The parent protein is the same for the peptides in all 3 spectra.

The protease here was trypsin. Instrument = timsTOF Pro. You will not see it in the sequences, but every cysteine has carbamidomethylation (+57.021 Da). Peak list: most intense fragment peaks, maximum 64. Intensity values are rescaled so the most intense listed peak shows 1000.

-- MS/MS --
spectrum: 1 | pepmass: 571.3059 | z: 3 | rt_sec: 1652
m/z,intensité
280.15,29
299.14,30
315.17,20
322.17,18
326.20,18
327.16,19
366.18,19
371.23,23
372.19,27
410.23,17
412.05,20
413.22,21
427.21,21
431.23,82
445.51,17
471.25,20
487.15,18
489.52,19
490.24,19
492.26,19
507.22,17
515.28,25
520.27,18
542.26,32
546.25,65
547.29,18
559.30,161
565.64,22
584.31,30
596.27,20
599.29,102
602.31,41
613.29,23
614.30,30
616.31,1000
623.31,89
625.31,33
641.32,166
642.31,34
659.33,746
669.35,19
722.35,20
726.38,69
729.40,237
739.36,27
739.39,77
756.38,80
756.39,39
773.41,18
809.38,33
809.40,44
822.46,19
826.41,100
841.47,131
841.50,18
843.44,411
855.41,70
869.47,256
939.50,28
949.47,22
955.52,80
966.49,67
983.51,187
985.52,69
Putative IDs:
1. KEISGSGPINLGQQQR | 99%
Assigned peaks: 280.15: y4++, 299.14: int(GSGP), 371.23: b3, 431.23: y3, 492.26: b10++, 515.28: b5, 542.26: y4-NH3, 547.29: y10-NH3++, 559.30: y4, 565.64: p-NH3+++, 584.31: b6-H2O, 599.29: y5-NH3, 602.31: b6, 616.31: y5, 641.32: b7-H2O, 642.31: b7-NH3, 659.33: b7, 729.40: y6, 739.36: b8-NH3, 756.39: b8, 826.41: y7-NH3, 841.47: a9, 843.44: y7, 869.47: b9, 939.50: y8-NH3, 955.52: a10, 966.49: b10-NH3, 983.51: b10

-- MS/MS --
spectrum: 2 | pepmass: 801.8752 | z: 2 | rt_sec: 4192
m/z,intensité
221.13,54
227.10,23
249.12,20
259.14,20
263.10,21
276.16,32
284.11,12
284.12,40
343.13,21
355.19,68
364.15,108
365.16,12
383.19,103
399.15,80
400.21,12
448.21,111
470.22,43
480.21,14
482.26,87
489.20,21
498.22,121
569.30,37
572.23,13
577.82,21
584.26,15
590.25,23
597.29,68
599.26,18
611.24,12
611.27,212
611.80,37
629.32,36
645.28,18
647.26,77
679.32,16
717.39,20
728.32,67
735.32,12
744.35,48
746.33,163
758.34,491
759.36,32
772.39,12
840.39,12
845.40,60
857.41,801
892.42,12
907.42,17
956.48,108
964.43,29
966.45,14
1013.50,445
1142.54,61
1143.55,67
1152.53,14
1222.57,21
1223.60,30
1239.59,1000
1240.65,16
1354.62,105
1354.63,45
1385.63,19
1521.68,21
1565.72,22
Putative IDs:
1. TFDPEGVVFYGDTR | 99%
Assigned peaks: 221.13: a2, 259.14: y2-NH3, 263.10: int(FD), 276.16: y2, 284.12: int(PEG), 364.15: b3, 383.19: int(PEGV), 399.15: int(DPEG), 448.21: y4, 482.26: int(PEGVV), 489.20: int(FDPE), 572.23: b5-H2O, 590.25: b5, 611.27: y5, 629.32: int(PEGVVF), 647.26: b6, 728.32: b7-H2O, 746.33: b7, 758.34: y6, 840.39: y7-NH3, 845.40: b8, 857.41: y7, 956.48: y8, 1013.50: y9, 1142.54: y10, 1143.55: y10 13C, 1222.57: y11-NH3, 1239.59: y11, 1354.62: y12

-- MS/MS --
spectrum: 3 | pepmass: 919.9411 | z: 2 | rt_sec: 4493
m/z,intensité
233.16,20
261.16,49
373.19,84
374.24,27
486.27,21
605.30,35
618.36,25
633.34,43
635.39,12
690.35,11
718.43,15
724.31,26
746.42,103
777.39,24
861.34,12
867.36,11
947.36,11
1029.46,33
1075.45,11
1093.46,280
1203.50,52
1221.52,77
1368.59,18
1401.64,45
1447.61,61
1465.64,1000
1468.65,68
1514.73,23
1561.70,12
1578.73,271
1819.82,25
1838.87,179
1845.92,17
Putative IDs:
1. LFLPFQPEM(ox)DGCIQK | 99%
Assigned peaks: 233.16: a2, 261.16: b2, 373.19: int(PFQ), 374.24: b3, 486.27: int(LPFQ), 605.30: y5, 618.36: b5, 718.43: a6, 724.31: y12-H2O++, 746.42: b6, 867.36: y7, 1029.46: y9-CH4SO, 1075.45: y9-H2O, 1093.46: y9, 1203.50: y10-H2O, 1221.52: y10, 1368.59: y11, 1401.64: y12-CH4SO, 1447.61: y12-H2O, 1465.64: y12, 1514.73: y13-CH4SO, 1561.70: y13-NH3, 1578.73: y13, 1838.87: p

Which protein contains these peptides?
Sex hormone-binding globulin (shbg, Q2WFI5, Oncorhynchus mykiss).

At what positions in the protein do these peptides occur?
KEISGSGPINLGQQQR (34-49), TFDPEGVVFYGDTR (76-89), LFLPFQPEMDGCIQK (181-195).

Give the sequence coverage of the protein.
45 of 397 residues, which is 11%.